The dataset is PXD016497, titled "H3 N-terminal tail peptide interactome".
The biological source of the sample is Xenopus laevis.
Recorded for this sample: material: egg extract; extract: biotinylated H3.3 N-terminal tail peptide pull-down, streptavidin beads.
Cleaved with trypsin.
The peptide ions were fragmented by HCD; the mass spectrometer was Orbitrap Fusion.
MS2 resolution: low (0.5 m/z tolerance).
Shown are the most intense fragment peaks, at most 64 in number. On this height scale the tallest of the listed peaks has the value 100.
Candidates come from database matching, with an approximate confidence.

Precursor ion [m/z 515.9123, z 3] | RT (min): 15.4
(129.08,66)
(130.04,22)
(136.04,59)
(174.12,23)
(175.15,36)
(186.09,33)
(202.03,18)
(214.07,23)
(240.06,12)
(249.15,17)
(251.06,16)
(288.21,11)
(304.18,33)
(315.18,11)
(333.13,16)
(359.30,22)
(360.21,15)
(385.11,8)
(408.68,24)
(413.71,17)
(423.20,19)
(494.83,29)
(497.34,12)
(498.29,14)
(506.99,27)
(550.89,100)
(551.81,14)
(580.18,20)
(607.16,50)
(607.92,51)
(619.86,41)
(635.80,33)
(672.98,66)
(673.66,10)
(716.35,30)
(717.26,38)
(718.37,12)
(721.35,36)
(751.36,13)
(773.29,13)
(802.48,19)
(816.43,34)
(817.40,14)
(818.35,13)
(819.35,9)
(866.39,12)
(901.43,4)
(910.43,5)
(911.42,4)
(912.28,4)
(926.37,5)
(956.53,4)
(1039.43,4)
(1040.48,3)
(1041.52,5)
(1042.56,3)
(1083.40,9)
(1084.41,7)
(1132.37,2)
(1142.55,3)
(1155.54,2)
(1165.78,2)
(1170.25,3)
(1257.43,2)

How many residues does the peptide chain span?
It has 13 residues.

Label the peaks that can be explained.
{"174.12": "a2", "175.15": "y1", "202.03": "b2", "304.18": "y2", "315.18": "b3-H2O", "333.13": "b3", "550.89": "y9^2+", "607.16": "y10^2+", "672.98": "y11^2+", "716.35": "y12^2+", "773.29": "y6 or b7"}

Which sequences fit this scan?
NSMIGNRWGPEER
Estimated probability: 0.99

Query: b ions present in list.
b2 and b3.

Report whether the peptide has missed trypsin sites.
Missed sites: 1, after R7.

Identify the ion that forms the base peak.
mz=550.89; ion=y9^2+; description=the last 9 residues (GNRWGPEER), charge 2+

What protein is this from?
Galectin (lgals3.L, Q7ZSY1), residues 184 to 196.